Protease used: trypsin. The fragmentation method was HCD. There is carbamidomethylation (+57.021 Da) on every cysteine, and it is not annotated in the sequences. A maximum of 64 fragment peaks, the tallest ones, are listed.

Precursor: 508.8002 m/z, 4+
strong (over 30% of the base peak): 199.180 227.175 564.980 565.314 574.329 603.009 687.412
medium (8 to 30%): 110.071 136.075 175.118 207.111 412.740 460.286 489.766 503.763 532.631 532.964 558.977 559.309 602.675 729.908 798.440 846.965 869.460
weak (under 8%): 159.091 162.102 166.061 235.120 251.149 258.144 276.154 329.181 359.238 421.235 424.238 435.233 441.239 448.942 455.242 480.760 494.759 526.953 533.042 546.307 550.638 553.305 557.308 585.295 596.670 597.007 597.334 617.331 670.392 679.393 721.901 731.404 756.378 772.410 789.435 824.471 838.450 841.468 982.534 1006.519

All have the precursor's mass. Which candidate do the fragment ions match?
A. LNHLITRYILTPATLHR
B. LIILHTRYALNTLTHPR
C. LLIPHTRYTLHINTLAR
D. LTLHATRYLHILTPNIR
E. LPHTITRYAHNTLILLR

Choose C, LLIPHTRYTLHINTLAR. Matched b and y ions: 1 for A, 7 for B, 15 for C, 1 for D and 2 for E.

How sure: very high
Annotated peaks: 175.118 y1 +R, 359.238 y3 +LA, 460.286 y4 +T, 574.329 y5 +N, 687.412 y6 +I, 824.471 y7 +H, 412.740 y7++, 679.393 y11++, 729.908 y12++ +T, 798.440 y13++ +H, 532.631 y13+++, 846.965 y14++ +P, 564.980 y14+++, 602.675 y15+++ +I, 227.175 b2 +LL, 557.308 y5-NH3, 670.392 y6-NH3, 789.435 y13-H2O++, 838.450 y14-NH3++, 199.180 a2, 235.120 internal PH, 251.149 internal LH, 329.181 internal INT, 756.378 internal PHTRYT, 110.071 immonium H, 136.075 immonium Y, 532.964 y13+++ iso1, 565.314 y14+++ iso1, 603.009 y15+++ iso1